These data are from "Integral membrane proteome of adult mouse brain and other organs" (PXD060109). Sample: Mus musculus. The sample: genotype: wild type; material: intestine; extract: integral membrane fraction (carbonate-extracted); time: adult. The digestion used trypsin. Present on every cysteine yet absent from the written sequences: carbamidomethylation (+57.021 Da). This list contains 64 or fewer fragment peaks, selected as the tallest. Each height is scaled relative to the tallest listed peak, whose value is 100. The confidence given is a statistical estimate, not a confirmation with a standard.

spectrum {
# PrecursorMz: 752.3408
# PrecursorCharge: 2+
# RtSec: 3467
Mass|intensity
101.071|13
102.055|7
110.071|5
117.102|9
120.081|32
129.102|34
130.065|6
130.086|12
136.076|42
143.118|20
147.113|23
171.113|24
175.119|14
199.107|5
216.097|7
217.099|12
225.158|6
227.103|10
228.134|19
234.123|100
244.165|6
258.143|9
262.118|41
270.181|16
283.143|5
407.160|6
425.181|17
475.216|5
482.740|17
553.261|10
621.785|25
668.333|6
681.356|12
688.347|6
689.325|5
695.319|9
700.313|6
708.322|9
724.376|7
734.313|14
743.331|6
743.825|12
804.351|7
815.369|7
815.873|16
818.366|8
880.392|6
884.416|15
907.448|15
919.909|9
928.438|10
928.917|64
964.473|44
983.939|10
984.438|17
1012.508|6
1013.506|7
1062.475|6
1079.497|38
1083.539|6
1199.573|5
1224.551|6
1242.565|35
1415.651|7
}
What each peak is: 147.113 (y(1) +K) | 553.261 (y(4) +NYE) | 681.356 (y(5) +K) | 907.448 (y(7) +PE) | 964.473 (y(8) +G) | 482.740 (y(8)^2+) | 1079.497 (y(9) +D) | 1242.565 (y(10) +Y) | 621.785 (y(10)^2+) | 695.319 (y(11)^2+ +F) | 262.118 (b(2) +NF) | 425.181 (b(3) +Y) | 129.102 (y(1)-H2O) | 130.086 (y(1)-NH3) | 258.143 (y(2)-H2O) | 1062.475 (y(9)-NH3) | 1224.551 (y(10)-H2O) | 234.123 (a(2)) | 743.331 (precursor-H2O^2+) | 743.825 (precursor-NH3^2+) | 199.107 (internal PE-CO) | 227.103 (internal PE) | 102.055 (Imm-E) | 120.081 (Imm-F) | 136.076 (Imm-Y)
Matches:
#1 NFYDGPEKNYEK [99%]
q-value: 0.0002; Protein match: NADH dehydrogenase [ubiquinone] 1 beta subcomplex subunit 5, mitochondrial (Ndufb5, Q9CQH3); Stretches of unproven order: P6-E7, N9-E11